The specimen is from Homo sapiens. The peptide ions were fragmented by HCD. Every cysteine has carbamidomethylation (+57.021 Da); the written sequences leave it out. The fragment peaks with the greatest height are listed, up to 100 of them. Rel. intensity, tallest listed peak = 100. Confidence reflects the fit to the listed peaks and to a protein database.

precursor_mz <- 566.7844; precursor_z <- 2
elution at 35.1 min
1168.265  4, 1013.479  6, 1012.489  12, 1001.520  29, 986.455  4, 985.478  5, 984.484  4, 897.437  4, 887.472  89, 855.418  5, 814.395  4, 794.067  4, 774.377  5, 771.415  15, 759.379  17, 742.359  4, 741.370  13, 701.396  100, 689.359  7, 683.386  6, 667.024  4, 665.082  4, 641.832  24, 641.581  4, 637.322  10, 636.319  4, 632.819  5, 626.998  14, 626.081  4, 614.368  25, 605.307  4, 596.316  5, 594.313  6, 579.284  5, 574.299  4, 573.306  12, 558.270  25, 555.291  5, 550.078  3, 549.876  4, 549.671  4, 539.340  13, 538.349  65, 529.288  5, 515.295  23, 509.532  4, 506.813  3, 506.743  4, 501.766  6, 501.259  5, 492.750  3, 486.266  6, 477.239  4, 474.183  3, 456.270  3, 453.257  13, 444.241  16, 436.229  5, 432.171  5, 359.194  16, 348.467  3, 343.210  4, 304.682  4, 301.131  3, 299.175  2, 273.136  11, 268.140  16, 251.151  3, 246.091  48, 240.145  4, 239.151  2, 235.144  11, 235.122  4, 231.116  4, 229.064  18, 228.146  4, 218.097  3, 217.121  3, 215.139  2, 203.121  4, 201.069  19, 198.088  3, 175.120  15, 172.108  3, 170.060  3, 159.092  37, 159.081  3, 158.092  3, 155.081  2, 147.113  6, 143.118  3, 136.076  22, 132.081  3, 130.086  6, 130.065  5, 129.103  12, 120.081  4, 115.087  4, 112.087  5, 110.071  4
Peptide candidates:
- MNWSVRPDK, probability 0.99
Monoisotopic mass: 1131.5495 Da | Error: +4.2 ppm | Backbone bonds with an ion: 7 of 8 | Source protein: DDB1- and CUL4-associated factor 7 (DCAF7, P61962) | Taxon: Homo sapiens | Measured neutral mass: 1131.554 Da
Peak identities:
y6: 701.396
y7: 887.472
b2: 246.091
W immonium: 159.092
y8: 1001.520
y5: 614.368
precursor-17^2+: 558.270
y4: 515.295
b2-17: 229.064
y7^2+: 444.241
y3: 359.194
y1-18: 129.103
internal-NW-28: 273.136
y1: 147.113
y8^2+ isotope: 501.766
y1-17: 130.086
y6-18: 683.386
internal-WSVR: 529.288
b3: 432.171
y8^2+: 501.259
R-17 immonium: 112.087
b6: 774.377
y8-17: 984.484
internal-SVR: 343.210
b8: 986.455
y8-17^2+: 492.750
internal-NW: 301.131
a2: 218.097
y5-17^2+: 299.175